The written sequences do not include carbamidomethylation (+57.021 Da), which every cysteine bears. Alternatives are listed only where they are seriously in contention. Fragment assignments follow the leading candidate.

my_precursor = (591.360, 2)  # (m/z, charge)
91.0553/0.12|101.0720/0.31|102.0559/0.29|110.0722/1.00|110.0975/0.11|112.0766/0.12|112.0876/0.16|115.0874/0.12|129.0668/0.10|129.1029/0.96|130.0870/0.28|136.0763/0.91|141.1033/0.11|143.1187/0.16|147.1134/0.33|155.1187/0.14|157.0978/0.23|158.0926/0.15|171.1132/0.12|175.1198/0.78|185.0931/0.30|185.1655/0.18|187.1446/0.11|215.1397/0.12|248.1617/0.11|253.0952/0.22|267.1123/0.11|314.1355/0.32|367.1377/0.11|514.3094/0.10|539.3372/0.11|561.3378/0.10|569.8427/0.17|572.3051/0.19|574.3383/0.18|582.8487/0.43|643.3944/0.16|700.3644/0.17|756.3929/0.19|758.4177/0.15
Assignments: y1 = 175.1198 | y5 = 643.3944 | y6 = 758.4177 | y8^2+ = 514.3094 | b1 = 155.1187 | b4 = 539.3372 | y1-17 = 158.0926 | prec-17^2+ = 582.8487 | immonium Q = 101.0720 | immonium R-17 = 112.0876
Hits:
1. (+26)-KLRDVLQQR (75%)
Observed mass: 1180.705 Da

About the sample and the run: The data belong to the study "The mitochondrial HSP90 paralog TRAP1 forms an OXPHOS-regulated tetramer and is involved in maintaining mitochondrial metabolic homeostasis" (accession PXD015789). Source organism: Homo sapiens. Enzyme: trypsin. Fragment spectra were generated by HCD and measured on Q Exactive.